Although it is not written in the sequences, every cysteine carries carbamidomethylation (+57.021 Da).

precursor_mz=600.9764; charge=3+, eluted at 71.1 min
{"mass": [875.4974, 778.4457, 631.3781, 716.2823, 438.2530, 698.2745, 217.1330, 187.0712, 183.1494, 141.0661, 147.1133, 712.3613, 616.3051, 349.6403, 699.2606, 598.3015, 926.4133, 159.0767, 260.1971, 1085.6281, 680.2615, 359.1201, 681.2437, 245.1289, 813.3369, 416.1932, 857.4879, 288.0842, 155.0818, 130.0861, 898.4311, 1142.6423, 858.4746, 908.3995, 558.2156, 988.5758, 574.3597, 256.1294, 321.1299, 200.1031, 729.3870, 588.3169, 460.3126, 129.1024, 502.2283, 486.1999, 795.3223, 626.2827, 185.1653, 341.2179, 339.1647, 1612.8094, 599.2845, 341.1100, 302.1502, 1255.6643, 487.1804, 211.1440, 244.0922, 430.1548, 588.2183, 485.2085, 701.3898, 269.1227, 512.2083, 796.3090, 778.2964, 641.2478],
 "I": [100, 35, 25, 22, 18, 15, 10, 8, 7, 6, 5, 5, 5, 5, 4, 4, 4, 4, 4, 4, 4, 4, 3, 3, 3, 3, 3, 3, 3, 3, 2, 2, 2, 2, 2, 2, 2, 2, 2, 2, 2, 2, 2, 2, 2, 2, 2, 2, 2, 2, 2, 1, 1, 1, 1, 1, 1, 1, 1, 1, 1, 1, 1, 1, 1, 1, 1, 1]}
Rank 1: ADGDAQTGPLPFGNSLLK (high, 99%)
PTMs: none; Chemical formula: C79H125N21O27; Share of listed intensity explained: 86%; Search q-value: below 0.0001; Source protein: Aminotransferase class V domain-containing protein (SMACR_07302, A0A8S8ZNT8); Position in protein: 14-31; Observed mass: 1799.907 Da
Labelled peaks:
ion	m/z
y8	875.4974
y7	778.4457
y6	631.3781
b8	716.2823
y8++	438.2530
b8-H2O	698.2745
PF-CO internal	217.1330
b2	187.0712
PL-CO internal	183.1494
y1	147.1133
PFGNSL internal	616.3051
b8-NH3	699.2606
b10	926.4133
a2	159.0767
y2	260.1971
y10	1085.6281
b4	359.1201
PF internal	245.1289
b9	813.3369
PFGN internal	416.1932
y8-H2O	857.4879
DGD internal	288.0842
GP internal	155.0818
y1-NH3	130.0861
a10	898.4311
y11	1142.6423
y8-NH3	858.4746
b10-H2O	908.3995
b6	558.2156
y9	988.5758
y5	574.3597
TGP internal	256.1294
AQ internal	200.1031
y4	460.3126
y1-H2O	129.1024
b9-H2O	795.3223
b4-H2O	341.1100
PFG internal	302.1502
PL internal	211.1440
b3	244.0922
b5	430.1548
b9-NH3	796.3090
b7-H2O	641.2478

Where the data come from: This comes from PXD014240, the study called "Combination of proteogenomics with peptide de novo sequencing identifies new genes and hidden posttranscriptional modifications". This sample is of Sordaria macrospora origin. Conditions of this sample: strain: R19027 (wild type); genotype: wild type; genome: PRJNA391581; material: mycelium; time: 7 days; medium: BMM liquid medium; method: trypsin digestion, pH 8. Digest: trypsin.